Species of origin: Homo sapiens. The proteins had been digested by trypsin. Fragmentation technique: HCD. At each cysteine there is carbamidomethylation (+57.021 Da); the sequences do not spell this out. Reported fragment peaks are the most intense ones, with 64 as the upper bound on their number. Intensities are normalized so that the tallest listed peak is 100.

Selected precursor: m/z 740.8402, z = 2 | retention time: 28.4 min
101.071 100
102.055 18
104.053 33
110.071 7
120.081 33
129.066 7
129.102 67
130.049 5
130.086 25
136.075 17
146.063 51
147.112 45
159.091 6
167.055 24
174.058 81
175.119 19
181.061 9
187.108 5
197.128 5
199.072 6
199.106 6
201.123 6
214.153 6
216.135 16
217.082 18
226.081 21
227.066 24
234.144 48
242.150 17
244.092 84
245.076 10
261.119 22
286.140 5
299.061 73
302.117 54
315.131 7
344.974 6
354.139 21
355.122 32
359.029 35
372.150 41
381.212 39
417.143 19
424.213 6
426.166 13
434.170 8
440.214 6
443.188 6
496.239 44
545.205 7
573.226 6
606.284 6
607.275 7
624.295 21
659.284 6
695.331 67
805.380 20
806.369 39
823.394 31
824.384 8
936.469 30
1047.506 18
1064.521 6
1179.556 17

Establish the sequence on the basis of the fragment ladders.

From precursor m/z 740.8402 and charge 2+, the neutral mass comes to 1479.666 Da.

Beginning at water plus a proton (19.018), read the y ions from the C-terminus:
y1 147.112: +128.094 = K
y2 234.144: +87.032 = S
y3 381.212: +147.068 = F
y4 496.239: +115.027 = D
y5 624.295: +128.056 = Q
y6 695.331: +71.036 = A
y7 823.394: +128.063 = Q
y8 936.469: +113.075 = L/I
y9 1064.521: +128.052 = Q
y10 1179.556: +115.035 = D
Going from the last y ion to the whole peptide (MH+): 301.12 = a gap consistent with D + W

Series: b; read from: N-terminus; start: a proton (1.007):
b1 174.058: +173.051 = M with the terminal +42.01
b2 302.117: +128.059 = Q
b3 417.143: +115.026 = D
b4 545.205: +128.062 = Q

Peptide matched to the spectrum: (ac)-MQDQLQAQDFSK, computed mass 1479.666 Da. Note that the steps do not separate L from I.

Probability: 99%
Peak annotations:
101.071,imm(Q)
104.053,imm(M)
120.081,imm(F)
129.102,y1-H2O
130.086,y1-NH3
146.063,a1
147.112,y1
174.058,b1
214.153,QL-CO internal
216.135,y2-H2O
234.144,y2
242.150,QL internal
244.092,QD internal
302.117,b2
315.131,AQD internal
372.150,QDQ internal
381.212,y3
417.143,b3
443.188,QAQD internal
496.239,y4
545.205,b4
606.284,y5-H2O
607.275,y5-NH3
624.295,y5
695.331,y6
805.380,y7-H2O
806.369,y7-NH3
823.394,y7
936.469,y8
1047.506,y9-NH3
1064.521,y9
1179.556,y10